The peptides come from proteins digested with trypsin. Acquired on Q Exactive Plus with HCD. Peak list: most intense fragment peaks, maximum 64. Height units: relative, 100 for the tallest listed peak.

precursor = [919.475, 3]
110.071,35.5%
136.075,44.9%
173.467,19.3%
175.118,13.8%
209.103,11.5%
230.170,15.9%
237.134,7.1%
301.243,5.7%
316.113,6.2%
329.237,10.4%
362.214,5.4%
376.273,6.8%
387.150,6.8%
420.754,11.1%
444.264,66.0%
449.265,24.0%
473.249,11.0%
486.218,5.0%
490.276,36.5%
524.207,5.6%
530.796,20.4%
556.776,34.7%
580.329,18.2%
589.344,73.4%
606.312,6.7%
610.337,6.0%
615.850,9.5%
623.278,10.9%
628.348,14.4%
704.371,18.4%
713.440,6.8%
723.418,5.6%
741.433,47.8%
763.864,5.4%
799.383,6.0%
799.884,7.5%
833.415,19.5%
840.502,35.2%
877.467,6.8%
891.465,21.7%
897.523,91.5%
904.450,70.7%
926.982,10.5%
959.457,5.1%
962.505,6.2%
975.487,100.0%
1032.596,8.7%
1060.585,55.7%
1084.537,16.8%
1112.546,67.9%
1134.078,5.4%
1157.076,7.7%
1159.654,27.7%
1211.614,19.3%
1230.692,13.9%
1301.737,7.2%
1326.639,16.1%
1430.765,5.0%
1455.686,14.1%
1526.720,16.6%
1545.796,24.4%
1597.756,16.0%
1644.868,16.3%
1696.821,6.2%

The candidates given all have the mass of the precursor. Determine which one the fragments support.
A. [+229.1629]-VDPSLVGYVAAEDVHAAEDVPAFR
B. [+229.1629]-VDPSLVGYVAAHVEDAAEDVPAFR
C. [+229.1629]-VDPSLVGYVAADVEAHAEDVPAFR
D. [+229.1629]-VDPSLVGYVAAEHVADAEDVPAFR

Choice A ([+229.1629]-VDPSLVGYVAAEDVHAAEDVPAFR). Number of matched b and y ions: 37 for A, 29 for B, 30 for C and 29 for D.

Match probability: 99%
Ions assigned:
975.487,y9
897.523,b7
589.344,y5
904.450,y8
1112.546,y10
444.264,b2
1060.585,b8
741.433,b5
136.075,imm(Y)
490.276,y4
110.071,imm(H)
840.502,b6
556.776,y10(2+)
1159.654,b9
1545.796,b13
891.465,b15(2+)
833.415,y7
1211.614,y11
704.371,y6
1084.537,b19(2+)
1526.720,y14
1644.868,b14
1326.639,y12
1597.756,y15
230.170,tag ion
628.348,b4
1455.686,y13
1230.692,b10
175.118,y1
209.103,internal HA
473.249,y4-NH3
926.982,b16(2+)
329.237,b1
1032.596,a8
1157.076,y22(2+)
799.884,y15(2+) isotope
1301.737,b11
237.134,internal VH
713.440,a5
387.150,internal AAED
606.312,y11(2+)
316.113,internal AED
962.505,b17(2+)
1696.821,y16
610.337,b4-H2O
799.383,y15(2+)
301.243,a1
723.418,b5-H2O
1134.078,b20(2+)
763.864,y14(2+)
1430.765,b12